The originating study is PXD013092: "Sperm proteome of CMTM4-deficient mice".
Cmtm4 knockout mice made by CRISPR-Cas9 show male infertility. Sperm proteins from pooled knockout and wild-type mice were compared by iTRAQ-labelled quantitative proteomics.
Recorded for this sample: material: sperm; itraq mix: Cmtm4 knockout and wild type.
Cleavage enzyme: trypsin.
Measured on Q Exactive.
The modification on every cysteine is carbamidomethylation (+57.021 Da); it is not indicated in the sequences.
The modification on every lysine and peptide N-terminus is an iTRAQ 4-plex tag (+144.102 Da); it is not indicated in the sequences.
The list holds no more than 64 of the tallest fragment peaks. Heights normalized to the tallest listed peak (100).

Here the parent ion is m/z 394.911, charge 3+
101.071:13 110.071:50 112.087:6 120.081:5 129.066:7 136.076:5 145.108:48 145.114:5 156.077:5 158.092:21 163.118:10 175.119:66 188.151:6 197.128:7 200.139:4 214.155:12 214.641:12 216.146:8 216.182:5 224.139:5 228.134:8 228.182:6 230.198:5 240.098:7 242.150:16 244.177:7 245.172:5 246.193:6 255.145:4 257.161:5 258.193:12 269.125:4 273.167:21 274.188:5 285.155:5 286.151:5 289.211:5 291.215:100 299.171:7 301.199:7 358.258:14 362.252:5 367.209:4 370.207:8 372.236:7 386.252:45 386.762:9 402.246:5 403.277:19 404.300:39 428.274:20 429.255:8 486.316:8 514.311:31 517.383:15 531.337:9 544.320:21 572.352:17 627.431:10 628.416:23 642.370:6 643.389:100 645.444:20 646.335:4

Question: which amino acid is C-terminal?
Lysine, written K.

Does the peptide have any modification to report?
Modifications to report: none.

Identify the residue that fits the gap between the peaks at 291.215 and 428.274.
The observed gap, 137.059, agrees with the residue mass of histidine (H), 137.059.

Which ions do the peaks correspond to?
291.215: y1 +K
428.274: y2 +H
214.641: y2(2+)
258.193: b1 +L
386.252: b2 +Q
514.311: b3 +Q
642.370: b4 +Q
274.188: y1-NH3
230.198: a1
358.258: a2
486.316: a3
370.207: int(QQL)
101.071: Q immonium
110.071: H immonium
145.108: tag ion

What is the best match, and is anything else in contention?
#1 LQQQLHK - 98%

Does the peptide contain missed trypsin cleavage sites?
Count: 0.

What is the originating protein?
Golgi associated RAB2 interactor family member 4 (Garin4, B7XG49), residues 34 to 40.

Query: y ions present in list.
y1 and y2.